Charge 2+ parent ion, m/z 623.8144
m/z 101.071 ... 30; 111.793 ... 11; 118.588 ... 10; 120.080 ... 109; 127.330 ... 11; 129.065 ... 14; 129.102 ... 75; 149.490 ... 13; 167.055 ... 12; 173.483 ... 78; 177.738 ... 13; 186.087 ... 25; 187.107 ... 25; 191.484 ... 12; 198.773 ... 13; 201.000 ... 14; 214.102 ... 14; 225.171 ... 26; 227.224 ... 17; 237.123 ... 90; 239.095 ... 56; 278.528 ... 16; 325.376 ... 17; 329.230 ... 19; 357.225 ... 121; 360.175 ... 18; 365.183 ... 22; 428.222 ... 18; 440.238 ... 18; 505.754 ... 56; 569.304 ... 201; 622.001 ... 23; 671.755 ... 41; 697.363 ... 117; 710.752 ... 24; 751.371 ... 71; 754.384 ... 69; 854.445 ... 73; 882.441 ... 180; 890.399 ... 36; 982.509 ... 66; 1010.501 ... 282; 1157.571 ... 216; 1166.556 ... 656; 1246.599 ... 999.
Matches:
  RISPDQGQQFA | very high
Modifications: none; Chemical formula: C53H83N17O18; Theoretical neutral mass: 1245.6102 Da; Bonds covered: 7 of 10; Order not fixed by the main ion series: R1-S3, P4-D5
What each peak is:
101.07  imm Q
120.08  imm F
237.12  y2
329.23  a3
357.23  b3
365.18  y3
505.75  b9++
569.30  b5
697.36  b6
754.38  b7
854.45  a8
882.44  b8
890.40  y8
982.51  a9
1010.50  b9
1157.57  b10

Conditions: Origin (species): Homo sapiens. Experimental condition: run type: fraction series; strain: SK-N-MC expressing HLA-A*02:01; material: cells; health: Ewing sarcoma; treatment: untreated; extract: HLA class I peptides (bb7.2 immunoprecipitation); fraction: 2. No digest: the peptides were measured without adding a protease. Instrument = Orbitrap Fusion.